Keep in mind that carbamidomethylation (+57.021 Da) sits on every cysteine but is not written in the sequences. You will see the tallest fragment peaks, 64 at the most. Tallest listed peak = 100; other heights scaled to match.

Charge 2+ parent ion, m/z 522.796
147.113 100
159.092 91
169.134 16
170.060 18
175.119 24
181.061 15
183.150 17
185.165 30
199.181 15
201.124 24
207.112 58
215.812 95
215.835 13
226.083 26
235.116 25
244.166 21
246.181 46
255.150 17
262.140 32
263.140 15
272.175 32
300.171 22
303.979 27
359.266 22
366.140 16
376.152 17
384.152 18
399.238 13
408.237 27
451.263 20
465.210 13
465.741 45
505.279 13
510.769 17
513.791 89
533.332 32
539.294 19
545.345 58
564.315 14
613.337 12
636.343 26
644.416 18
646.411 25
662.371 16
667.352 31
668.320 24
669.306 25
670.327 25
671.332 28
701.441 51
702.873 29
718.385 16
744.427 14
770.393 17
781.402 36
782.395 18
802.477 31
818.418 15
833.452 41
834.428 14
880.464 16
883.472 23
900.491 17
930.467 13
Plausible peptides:
1. QNTGVWLVK, near certain, 99%
Theoretical neutral mass: 1043.5764 Da
Organism: Bos taurus
Peak annotations: 147.113 [y1], 159.092 [immonium W], 226.083 [b2-NH3], 246.181 [y2], 359.266 [y3], 384.152 [b4-NH3], 399.238 [int VWL], 513.791 [precursor-H2O++], 545.345 [y4], 644.416 [y5], 668.320 [b6-H2O], 669.306 [b6-NH3], 701.441 [y6], 781.402 [b7-H2O], 782.395 [b7-NH3], 802.477 [y7], 880.464 [b8-H2O]

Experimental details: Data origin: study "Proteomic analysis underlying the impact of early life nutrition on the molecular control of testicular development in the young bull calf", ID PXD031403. Material from Bos taurus was analysed. Digest: trypsin. Fragmentation: HCD; instrument: Q Exactive.